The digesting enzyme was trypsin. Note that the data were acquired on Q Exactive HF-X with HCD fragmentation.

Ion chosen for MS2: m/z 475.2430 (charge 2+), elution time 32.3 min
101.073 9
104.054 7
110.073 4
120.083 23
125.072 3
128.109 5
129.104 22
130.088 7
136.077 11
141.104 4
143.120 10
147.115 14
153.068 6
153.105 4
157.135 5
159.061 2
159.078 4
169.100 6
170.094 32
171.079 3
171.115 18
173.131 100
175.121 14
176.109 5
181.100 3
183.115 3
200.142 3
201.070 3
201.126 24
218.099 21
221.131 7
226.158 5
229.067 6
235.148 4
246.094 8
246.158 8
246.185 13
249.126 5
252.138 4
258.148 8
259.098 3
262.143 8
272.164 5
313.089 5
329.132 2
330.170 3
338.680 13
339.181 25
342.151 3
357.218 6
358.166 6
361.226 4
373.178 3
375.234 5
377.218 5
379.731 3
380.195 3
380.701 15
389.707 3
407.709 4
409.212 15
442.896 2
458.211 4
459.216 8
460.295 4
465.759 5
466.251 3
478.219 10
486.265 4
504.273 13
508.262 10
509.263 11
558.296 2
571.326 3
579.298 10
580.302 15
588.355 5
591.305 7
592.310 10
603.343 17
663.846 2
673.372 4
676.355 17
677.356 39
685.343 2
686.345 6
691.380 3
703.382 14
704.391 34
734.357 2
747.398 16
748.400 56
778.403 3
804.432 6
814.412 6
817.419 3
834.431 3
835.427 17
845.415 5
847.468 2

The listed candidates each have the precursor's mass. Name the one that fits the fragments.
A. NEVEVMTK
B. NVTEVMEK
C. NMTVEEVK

C = NMTVEEVK. b and y ion matches: 2 for A, 2 for B and 7 for C.

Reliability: almost certain, 99%
Ions assigned: 104.054 -> immonium M, 129.104 -> y1-H2O, 130.088 -> y1-NH3, 147.115 -> y1, 218.099 -> a2, 229.067 -> b2-NH3, 246.094 -> b2, 246.185 -> y2, 329.132 -> b3-H2O, 357.218 -> y3-H2O, 409.212 -> y7-H2O++, 486.265 -> y4-H2O, 504.273 -> y4, 603.343 -> y5, 704.391 -> y6, 817.419 -> y7-H2O, 835.427 -> y7
Probably co-isolated: TVGVISEDK [z=2] - 201.126 -> b2, 258.148 -> b3, 262.143 -> y2, 478.219 -> y4, 591.305 -> y5, 747.398 -> y7